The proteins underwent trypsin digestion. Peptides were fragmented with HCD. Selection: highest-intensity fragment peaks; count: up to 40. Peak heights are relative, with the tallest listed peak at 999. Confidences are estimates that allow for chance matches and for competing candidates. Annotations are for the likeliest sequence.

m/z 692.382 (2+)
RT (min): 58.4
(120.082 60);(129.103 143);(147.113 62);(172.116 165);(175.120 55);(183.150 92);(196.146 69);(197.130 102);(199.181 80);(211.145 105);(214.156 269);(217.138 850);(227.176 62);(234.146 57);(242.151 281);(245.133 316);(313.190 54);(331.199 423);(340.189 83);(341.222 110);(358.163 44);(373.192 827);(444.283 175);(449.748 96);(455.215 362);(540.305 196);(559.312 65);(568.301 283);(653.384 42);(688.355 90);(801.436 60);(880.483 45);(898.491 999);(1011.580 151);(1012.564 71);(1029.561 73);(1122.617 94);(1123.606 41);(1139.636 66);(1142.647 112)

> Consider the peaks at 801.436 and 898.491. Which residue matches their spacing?
The gap amounts to 97.055; the matching residue is proline (P) at residue mass 97.053.

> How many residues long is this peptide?
Number of residues: 12.

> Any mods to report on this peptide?
No, there is none to report.

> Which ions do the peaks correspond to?
147.113	y1 +K
234.146	y2 +S
331.199	y3 +P
444.283	y4 +L
559.312	y5 +D
688.355	y6 +E
801.436	y7 +L
898.491	y8 +P
449.748	y8²⁺
1011.580	y9 +I
1139.636	y10 +Q
245.133	b2 +MI
373.192	b3 +Q
129.103	y1-H2O
313.190	y3-H2O
880.483	y8-H2O
1122.617	y10-NH3
217.138	a2
183.150	int(IP-CO)
211.145	int(IP)
214.156	int(IQ-CO)
242.151	int(IQ)
340.189	int(PLE)
358.163	int(LED)
455.215	int(PLED)
568.301	int(PLEDL)

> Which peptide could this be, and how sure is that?
MIQIPLEDLPSK - very high, 99%

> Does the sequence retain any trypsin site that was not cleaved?
No, none.

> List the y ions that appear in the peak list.
y1, y2, y3, y4, y5, y6, y7, y8, y9 and y10.